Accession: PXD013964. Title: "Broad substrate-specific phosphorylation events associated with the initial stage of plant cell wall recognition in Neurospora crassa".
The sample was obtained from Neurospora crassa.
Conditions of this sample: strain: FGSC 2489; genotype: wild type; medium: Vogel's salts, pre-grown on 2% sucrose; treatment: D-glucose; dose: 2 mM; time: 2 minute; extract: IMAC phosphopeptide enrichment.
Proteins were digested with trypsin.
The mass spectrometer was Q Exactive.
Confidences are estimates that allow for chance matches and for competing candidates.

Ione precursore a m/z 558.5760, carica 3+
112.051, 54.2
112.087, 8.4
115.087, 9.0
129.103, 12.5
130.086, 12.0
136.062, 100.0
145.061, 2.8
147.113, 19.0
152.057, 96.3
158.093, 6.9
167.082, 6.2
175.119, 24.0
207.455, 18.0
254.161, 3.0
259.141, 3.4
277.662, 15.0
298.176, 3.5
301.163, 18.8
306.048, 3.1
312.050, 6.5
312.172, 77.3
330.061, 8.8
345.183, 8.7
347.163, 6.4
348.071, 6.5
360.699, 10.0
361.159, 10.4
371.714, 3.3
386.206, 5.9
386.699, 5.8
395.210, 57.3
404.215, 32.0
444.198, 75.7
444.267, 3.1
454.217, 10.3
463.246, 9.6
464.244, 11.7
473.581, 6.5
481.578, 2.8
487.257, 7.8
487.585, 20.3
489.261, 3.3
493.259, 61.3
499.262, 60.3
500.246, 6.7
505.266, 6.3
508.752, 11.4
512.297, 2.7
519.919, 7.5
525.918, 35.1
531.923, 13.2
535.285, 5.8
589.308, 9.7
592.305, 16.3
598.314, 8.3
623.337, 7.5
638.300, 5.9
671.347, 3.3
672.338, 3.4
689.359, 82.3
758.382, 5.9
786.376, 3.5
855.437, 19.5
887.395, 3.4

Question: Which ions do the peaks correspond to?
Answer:
689.359	y7
312.172	b6-H3PO4²⁺
444.198	b8-H3PO4²⁺
525.918	precursor-H3PO4³⁺
175.119	y1
855.437	y9-H3PO4
301.163	b3
592.305	y6
277.662	b5²⁺
464.244	y4
361.159	b6²⁺
360.699	b7-H3PO4²⁺
345.183	y7²⁺
112.087	imm(R-NH3)
623.337	b6-H3PO4
158.093	y1-NH3
638.300	y12-H3PO4²⁺
758.382	y8-H3PO4
535.285	y5
887.395	b8-H3PO4
259.141	y2-NH3
672.338	y7-NH3
671.347	y7-H2O
145.061	b2

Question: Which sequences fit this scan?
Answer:
1. SGRPRS[+79.9663]PS[+79.9663]PGASTTR, 99%

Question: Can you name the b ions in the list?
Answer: b2, b3, b5 and b6.